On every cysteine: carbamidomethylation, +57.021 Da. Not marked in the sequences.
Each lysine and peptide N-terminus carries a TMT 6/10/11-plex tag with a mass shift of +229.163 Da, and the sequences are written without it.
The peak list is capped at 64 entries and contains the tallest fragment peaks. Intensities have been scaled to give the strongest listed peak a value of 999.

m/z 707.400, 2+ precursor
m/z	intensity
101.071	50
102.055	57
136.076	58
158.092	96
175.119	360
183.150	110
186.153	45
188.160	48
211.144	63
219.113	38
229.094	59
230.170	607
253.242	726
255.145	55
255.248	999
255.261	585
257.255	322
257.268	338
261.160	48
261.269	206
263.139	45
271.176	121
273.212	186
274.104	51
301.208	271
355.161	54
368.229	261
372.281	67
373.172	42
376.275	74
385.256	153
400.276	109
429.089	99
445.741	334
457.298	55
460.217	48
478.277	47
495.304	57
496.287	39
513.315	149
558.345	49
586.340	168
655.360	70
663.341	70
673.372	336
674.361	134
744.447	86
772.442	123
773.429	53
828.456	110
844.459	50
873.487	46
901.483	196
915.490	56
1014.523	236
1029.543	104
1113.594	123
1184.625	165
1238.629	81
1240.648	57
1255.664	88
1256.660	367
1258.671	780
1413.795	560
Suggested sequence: AVGESVEQPLR [confident, 99%]
Intensity explained: 44% | Backbone bonds with an ion: 9 of 10 | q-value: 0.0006 | Protein's organism: Cyprinodon variegatus
Fragment assignments:
230.170: cleaved tag
1413.795: precursor
175.119: y_1
673.372: b_5
301.208: b_1
368.229: y_3-17
1014.523: y_9
901.483: b_7
273.212: a_1
586.340: b_4
385.256: y_3
513.315: y_4
772.442: b_6
1113.594: y_10
271.176: y_2-17
828.456: y_7
400.276: b_2
1029.543: b_8
158.092: y_1-17
744.447: a_6
655.360: b_5-18
372.281: a_2
102.055: E immonium
495.304: y_4-18
457.298: b_3
355.161: internal EQP
274.104: internal GES
101.071: Q immonium
558.345: a_4
873.487: a_7
373.172: internal VGES
496.287: y_4-17

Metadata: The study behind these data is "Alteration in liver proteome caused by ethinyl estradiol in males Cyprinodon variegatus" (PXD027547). Material from Cyprinodon variegatus was analysed. Recorded for this sample: run type: fraction series; material: liver; sex: male; TMT mix: 5 ethinyl estradiol 100 ng/L pools and 5 solvent control (DMSO) pools; time: 7 days exposure. Digestion: trypsin. Acquired on LTQ Orbitrap Elite.